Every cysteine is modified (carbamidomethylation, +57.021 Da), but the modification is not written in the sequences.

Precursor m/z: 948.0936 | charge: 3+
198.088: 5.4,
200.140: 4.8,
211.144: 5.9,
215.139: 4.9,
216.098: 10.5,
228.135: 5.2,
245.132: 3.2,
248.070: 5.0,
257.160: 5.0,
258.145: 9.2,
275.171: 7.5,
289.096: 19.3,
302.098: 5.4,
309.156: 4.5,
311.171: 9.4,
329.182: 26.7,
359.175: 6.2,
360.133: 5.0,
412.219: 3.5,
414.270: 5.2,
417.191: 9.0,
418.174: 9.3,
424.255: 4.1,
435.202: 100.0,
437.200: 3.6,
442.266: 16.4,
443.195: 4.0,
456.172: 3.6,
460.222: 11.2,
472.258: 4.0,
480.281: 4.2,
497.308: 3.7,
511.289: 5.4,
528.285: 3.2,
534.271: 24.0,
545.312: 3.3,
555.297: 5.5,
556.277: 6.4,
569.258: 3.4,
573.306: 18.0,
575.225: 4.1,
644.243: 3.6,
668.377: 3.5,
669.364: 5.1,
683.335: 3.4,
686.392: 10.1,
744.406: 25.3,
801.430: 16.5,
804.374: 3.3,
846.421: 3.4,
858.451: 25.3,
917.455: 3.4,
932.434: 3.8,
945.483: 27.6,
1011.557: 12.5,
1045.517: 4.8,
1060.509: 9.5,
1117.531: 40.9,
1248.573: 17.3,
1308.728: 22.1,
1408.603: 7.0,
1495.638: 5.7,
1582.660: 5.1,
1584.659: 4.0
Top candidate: ITNLMICAGASGASSCMGDSGGPLVCQK
Certainty: confident, 99%
PTMs: only the fixed ones
Formula: C113H192N34O41S5
Share of listed intensity explained: 85%
Neutral mass: 2841.259 Da
Ion assignments: 275.17 is y2, 435.20 is y3, 534.27 is y4, 744.41 is y6, 801.43 is y7, 858.45 is y8, 945.48 is y9, 1060.51 is y10, 1117.53 is y11, 1248.57 is y12, 1408.60 is y13, 1495.64 is y14, 1582.66 is y15, 215.14 is b2, 329.18 is b3, 442.27 is b4, 573.31 is b5, 686.39 is b6, 846.42 is b7, 917.46 is b8, 1045.52 is b10, 257.16 is y2-H2O, 258.15 is y2-NH3, 417.19 is y3-H2O, 418.17 is y3-NH3, 311.17 is b3-H2O, 424.26 is b4-H2O, 555.30 is b5-H2O, 556.28 is b5-NH3, 668.38 is b6-H2O, 669.36 is b6-NH3, 414.27 is a4, 545.31 is a5, 198.09 is int TN-H2O, 200.14 is int NL-CO, 211.14 is int PL, 216.10 is int TN, 228.14 is int NL, 245.13 is int LM, 248.07 is int SC, 289.10 is int CQ, 359.18 is int NLM, 360.13 is int CAGA, 460.22 is int TNLM, 472.26 is int NLMI

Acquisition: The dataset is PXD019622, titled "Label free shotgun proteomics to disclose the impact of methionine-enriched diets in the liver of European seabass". The specimen is from Dicentrarchus labrax. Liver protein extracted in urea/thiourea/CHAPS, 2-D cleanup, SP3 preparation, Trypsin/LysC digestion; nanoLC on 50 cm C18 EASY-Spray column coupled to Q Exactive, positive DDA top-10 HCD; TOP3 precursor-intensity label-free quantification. Experimental condition: material: liver; time: 85 days of feeding. Proteins were digested with trypsin. Mass spectrometer used: Q Exactive.